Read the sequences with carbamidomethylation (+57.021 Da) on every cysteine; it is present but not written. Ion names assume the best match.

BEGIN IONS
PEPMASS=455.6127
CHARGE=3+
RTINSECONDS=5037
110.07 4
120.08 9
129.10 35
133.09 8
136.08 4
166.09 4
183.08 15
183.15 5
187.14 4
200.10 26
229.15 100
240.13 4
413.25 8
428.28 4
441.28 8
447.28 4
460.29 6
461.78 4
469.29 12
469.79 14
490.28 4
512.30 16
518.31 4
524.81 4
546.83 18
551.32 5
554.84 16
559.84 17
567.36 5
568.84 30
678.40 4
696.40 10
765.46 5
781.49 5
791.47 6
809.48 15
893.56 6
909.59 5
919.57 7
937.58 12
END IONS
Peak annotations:
* 229.15 = y2
* 200.10 = b2
* 441.28 = b4
* 413.25 = b7++
* 469.79 = b8++
* 518.31 = b9++
* 568.84 = b10++
* 183.08 = b2-NH3
* 559.84 = b10-H2O++
Possible peptides:
- AQKIEVRIPTPL - 99%
Formula: C62H109N17O17
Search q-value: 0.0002
Species: Homo sapiens
Precursor neutral mass: 1363.816 Da
Stretches of unproven order: A1-Q2, K3-I4, E5-R7, P11-L12

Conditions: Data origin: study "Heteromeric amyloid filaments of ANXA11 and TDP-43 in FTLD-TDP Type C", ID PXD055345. Species: Homo sapiens. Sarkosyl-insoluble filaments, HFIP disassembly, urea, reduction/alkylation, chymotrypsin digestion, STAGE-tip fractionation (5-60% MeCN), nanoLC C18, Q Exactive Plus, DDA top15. Recorded for this sample: material: prefrontal cortex, sarkosyl-insoluble filament extract; clinical group: FTLD-TDP type C; extract: sarkosyl-insoluble, chymotrypsin digest; fraction: 4. The digestion used chymotrypsin. The spectra come from Q Exactive Plus, and fragmentation was by HCD.